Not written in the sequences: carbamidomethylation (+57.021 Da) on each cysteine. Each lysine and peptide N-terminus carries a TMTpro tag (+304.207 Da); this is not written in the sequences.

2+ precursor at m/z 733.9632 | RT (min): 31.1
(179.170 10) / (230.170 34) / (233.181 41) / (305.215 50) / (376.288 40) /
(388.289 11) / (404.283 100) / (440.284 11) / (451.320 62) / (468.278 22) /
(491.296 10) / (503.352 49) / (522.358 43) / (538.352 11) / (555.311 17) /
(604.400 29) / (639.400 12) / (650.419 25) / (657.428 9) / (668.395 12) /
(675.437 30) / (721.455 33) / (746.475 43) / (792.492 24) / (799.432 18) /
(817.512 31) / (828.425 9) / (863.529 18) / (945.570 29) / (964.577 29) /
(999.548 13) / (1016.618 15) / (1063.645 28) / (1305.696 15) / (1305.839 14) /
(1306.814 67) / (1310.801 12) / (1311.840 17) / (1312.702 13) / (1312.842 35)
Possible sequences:
1. VVTAAAQAK (prob. 99%)
Modifications: only the fixed ones
Monoisotopic mass: 1465.9114 Da
Error: +0.3 ppm
Explained intensity: 62%
Bonds covered: 8 of 8
Protein match: Treacle protein (TCOF1, Q13428)
Location: 812-820
Order not shown by the fragments: none
Ions assigned: 404.283 b1, 451.320 y1, 305.215 cleaved tag, 503.352 b2, 746.475 b5, 522.358 y2, 376.288 a1, 721.455 y4, 817.512 b6, 675.437 b4, 604.400 b3, 945.570 b7, 964.577 y7, 1063.645 y8, 650.419 y3, 792.492 y5, 863.529 y6, 657.428 b4-H2O
Likely interfering peptide: YSICTSK, charge 2, m/z 733.91; its peaks: 538.352 y2, 555.311 b2, 639.400 y3, 668.395 b3, 799.432 y4, 828.425 b4, 999.548 y6

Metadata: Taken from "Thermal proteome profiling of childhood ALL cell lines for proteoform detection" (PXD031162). The specimen is from Homo sapiens. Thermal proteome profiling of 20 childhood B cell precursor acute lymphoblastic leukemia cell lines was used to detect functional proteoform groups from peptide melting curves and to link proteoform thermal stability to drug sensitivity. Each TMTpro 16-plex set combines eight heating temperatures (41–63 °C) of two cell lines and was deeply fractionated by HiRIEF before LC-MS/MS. Sample conditions: material: cells; health: childhood B cell precursor acute lymphoblastic leukemia; extract: soluble protein after heat treatment; fraction: 56. Protease for the digest: trypsin. Setup: Q Exactive HF, HCD.